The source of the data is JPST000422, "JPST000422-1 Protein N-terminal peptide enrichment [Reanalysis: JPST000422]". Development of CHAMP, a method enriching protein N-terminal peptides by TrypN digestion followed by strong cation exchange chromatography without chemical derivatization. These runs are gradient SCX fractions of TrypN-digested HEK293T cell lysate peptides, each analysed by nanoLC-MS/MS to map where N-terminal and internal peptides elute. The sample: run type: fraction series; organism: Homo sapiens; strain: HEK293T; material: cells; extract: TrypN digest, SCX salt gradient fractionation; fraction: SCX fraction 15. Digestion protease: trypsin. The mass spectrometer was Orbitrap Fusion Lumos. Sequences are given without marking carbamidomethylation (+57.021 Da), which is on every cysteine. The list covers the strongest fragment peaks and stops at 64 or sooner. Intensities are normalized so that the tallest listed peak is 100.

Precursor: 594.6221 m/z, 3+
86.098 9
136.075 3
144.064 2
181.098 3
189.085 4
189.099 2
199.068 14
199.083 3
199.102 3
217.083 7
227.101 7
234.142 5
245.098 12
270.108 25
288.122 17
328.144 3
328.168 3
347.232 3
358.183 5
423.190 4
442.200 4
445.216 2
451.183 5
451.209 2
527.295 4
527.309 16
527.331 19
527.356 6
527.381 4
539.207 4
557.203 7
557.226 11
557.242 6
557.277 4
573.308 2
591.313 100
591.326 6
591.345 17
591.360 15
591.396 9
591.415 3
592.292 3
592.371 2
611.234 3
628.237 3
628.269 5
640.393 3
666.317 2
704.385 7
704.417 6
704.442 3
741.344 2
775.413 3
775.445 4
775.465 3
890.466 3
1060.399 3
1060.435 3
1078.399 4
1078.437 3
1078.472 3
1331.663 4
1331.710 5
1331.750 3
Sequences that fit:
1. DTAYPETNDAIPM(+15.99)ISK - 99%
Mods: oxidation on M13 | Precursor mass error: +14.3 ppm | Explained intensity: 59% | Precursor neutral mass: 1780.844 Da | Residues whose order the peaks leave open: D1-T2, P5-N8, P12-M13, S15-K16
Assignments:
Imm-L/I	86.098
Imm-Y	136.075
a2	189.085
b2-H2O	199.068
b2	217.083
internal PE	227.101
y2	234.142
internal PM(+15.99)	245.098
b3-H2O	270.108
b3	288.122
y3	347.232
internal IPM(+15.99)	358.183
a4	423.190
internal PETN	442.200
internal PM(+15.99)IS	445.216
b4	451.183
internal PETND	557.226
y5-H2O	573.308
y5	591.313
internal PETNDA	628.269
y12++	666.317
y6	704.385
y7	775.445
y8	890.466
b10-H2O	1060.435
b10	1078.437
y12	1331.663